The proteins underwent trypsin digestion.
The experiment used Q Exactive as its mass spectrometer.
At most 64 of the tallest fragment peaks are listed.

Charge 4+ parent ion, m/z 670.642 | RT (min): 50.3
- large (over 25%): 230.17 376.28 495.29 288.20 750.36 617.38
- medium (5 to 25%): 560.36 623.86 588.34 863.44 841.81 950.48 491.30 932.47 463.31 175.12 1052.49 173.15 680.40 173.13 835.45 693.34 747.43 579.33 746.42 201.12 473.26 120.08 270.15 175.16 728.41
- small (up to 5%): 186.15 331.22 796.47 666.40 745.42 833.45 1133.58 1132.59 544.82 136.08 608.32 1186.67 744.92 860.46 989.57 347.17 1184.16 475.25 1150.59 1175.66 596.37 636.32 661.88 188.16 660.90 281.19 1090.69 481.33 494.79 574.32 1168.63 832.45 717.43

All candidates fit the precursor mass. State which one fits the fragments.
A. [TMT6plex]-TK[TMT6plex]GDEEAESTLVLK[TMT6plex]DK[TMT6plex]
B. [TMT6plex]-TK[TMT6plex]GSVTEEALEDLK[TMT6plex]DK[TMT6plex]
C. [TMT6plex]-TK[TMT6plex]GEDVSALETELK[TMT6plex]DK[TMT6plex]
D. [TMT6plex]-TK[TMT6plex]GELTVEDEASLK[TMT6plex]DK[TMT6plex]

Option C. Matches (b and y ions) = 6 for A, 4 for B, 17 for C and 5 for D.

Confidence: high, 99%
Fragment assignments:
- intact tag, 230.17
- b1, 331.22
- y1, 376.28
- y4++, 481.33
- y2, 491.30
- b5++, 495.29
- b6++, 544.82
- b7-H2O++, 579.33
- b7++, 588.34
- y6++, 596.37
- b8++, 623.86
- y7++, 660.90
- b9++, 680.40
- y8++, 717.43
- b10++, 744.92
- b10++ 13C, 745.42
- y10++, 796.47
- b5, 989.57
- y5, 1090.69
- b7, 1175.66